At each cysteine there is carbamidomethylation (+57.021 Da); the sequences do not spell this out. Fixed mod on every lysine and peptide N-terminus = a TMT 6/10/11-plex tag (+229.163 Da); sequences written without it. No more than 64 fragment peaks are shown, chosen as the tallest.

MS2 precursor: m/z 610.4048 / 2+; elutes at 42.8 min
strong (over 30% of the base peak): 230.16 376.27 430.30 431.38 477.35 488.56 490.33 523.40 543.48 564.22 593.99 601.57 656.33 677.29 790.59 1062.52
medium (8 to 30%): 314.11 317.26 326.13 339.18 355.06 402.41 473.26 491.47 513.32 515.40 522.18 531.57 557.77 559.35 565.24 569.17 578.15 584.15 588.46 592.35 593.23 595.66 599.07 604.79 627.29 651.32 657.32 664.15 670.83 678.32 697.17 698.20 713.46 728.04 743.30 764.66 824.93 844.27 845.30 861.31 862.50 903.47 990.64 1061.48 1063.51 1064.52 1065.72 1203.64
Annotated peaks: 601.57 -> prec-H2O++, 543.48 -> b3, 376.27 -> y1, 564.22 -> y3, 677.29 -> y4, 656.33 -> b4, 790.59 -> y5, 430.30 -> b2, 477.35 -> y2, 317.26 -> b1, 903.47 -> y6, 743.30 -> b5, 339.18 -> y4++, 657.32 -> b4 iso1, 402.41 -> a2, 565.24 -> y3 iso1, 678.32 -> y4 iso1, 515.40 -> a3
Candidate: SLLLSTK
Match confidence: probable
Precursor mass error: -0.2 ppm; Matched intensity: 40%; Backbone bonds with an ion: 6 of 6; Residues whose order the peaks leave open: none

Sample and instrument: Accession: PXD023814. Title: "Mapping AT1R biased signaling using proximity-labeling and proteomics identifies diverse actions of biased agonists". Biological source: Homo sapiens. Conditions of this sample: material: cells (streptavidin-enriched proximity-labeled proteins); genotype: doxycycline-inducible AT1R-APEX overexpression; extract: biotin-streptavidin enrichment; method: TMT multiplexed labeling, Orbitrap. The digesting enzyme was trypsin. The spectra were recorded with CID fragmentation. Fragment tolerance: 0.5 m/z.